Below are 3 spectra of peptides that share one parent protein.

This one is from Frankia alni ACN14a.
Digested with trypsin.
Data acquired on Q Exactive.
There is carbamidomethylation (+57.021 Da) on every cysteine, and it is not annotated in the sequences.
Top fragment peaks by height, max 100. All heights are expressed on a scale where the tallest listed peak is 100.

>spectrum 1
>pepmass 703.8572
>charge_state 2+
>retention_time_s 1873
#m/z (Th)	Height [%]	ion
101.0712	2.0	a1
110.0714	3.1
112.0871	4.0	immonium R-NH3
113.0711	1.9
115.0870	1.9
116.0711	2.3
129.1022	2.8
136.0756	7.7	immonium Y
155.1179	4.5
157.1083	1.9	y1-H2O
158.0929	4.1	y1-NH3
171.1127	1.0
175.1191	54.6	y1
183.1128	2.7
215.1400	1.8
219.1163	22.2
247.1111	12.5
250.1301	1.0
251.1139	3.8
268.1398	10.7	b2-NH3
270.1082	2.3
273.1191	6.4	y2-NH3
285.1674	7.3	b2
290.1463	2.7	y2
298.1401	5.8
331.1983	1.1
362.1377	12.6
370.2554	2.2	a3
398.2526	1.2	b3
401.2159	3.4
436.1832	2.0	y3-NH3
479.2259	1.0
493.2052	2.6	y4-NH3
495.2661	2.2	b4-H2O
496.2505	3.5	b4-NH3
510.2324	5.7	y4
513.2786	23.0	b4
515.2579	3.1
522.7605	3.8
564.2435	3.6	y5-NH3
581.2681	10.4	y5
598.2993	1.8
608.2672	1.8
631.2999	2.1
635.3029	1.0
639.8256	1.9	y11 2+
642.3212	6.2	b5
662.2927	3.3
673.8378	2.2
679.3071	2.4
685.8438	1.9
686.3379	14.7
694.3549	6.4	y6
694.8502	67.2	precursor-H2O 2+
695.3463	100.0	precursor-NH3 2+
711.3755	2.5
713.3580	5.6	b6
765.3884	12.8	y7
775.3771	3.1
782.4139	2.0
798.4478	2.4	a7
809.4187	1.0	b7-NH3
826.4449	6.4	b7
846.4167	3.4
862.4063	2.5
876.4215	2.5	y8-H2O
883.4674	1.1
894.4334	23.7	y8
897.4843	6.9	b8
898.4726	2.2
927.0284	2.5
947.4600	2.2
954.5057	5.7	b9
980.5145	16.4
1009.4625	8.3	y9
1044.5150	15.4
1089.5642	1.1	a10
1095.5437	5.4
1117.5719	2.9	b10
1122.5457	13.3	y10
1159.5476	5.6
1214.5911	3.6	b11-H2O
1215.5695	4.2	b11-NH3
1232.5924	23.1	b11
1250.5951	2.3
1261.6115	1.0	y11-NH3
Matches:
1) QRIDEAIAGYDR (very strong, 99%)

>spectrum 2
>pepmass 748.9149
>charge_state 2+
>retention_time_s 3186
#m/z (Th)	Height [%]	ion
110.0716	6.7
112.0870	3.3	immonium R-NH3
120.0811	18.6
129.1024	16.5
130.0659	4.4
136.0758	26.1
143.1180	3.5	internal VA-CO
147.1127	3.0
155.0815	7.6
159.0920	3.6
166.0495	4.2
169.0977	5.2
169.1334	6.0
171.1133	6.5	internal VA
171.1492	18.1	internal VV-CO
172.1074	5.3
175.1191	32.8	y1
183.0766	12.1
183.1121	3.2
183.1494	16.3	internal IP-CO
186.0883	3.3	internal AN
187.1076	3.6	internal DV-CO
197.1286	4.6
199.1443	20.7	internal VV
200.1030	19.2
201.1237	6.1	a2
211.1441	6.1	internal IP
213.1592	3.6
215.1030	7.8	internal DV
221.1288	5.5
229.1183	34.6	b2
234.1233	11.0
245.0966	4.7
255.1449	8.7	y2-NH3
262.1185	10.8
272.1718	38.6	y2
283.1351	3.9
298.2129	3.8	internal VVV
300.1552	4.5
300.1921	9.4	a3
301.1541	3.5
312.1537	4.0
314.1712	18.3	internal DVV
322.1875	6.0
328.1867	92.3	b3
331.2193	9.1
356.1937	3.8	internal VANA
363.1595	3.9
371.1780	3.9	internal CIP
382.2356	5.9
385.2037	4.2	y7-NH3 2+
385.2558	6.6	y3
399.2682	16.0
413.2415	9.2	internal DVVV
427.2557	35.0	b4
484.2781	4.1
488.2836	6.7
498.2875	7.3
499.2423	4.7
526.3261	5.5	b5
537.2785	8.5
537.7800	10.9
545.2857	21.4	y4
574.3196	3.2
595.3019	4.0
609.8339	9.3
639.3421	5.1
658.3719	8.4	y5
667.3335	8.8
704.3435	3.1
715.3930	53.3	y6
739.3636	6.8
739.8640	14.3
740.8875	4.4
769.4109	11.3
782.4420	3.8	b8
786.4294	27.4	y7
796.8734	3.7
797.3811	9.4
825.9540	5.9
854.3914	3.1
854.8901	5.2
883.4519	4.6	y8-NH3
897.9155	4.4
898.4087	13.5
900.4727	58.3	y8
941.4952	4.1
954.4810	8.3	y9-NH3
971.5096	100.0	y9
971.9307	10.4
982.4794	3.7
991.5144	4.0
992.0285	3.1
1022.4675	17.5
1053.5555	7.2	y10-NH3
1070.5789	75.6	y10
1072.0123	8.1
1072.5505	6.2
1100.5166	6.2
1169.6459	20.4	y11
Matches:
1) LDVVVANAGICIPR (very strong, 99%)

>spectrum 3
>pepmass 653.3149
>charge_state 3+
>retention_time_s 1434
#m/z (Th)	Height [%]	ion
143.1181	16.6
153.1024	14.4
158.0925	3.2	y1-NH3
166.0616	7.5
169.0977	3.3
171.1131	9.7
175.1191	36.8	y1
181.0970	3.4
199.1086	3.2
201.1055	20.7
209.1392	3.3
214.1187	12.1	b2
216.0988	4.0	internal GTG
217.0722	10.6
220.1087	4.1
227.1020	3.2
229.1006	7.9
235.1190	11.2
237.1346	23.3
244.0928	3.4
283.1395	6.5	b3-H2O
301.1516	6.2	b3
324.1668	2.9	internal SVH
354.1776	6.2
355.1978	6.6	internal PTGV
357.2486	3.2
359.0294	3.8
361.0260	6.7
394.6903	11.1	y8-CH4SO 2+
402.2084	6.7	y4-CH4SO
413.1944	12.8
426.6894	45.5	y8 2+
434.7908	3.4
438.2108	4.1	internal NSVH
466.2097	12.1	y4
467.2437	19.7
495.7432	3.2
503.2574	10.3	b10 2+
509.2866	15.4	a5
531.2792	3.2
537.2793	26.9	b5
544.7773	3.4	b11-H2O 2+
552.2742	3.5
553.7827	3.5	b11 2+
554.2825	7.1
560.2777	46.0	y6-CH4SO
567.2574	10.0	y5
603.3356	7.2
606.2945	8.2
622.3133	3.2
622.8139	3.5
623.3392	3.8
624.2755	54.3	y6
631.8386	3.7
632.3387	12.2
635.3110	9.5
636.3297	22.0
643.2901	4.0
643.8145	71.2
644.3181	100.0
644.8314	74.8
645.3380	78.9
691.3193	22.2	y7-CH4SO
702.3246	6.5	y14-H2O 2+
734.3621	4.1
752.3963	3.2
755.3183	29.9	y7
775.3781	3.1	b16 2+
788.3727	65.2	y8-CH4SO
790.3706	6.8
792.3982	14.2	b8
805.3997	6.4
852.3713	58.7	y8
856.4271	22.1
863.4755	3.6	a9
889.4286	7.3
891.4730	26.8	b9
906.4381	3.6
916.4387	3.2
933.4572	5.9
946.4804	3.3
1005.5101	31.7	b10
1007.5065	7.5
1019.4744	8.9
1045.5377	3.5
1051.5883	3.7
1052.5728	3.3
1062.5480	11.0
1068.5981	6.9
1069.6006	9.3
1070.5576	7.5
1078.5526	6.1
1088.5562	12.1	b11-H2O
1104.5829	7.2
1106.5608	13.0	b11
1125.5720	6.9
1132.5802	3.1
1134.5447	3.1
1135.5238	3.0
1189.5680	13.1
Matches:
1) VNSVHPTGVNTPMGTGSM(ox)R (very strong, 99%)

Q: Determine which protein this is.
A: Carveol dehydrogenase ((+)-trans-carveol dehydrogenase) (CDH), NAD(P)-binding domain (FRAAL3338, Q0RKH6).

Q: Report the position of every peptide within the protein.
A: LDVVVANAGICIPR (86-99), VNSVHPTGVNTPMGTGSMR (182-200), QRIDEAIAGYDR (201-212).

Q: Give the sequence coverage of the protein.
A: The sequence coverage is 45 of 260 residues, equal to 17%.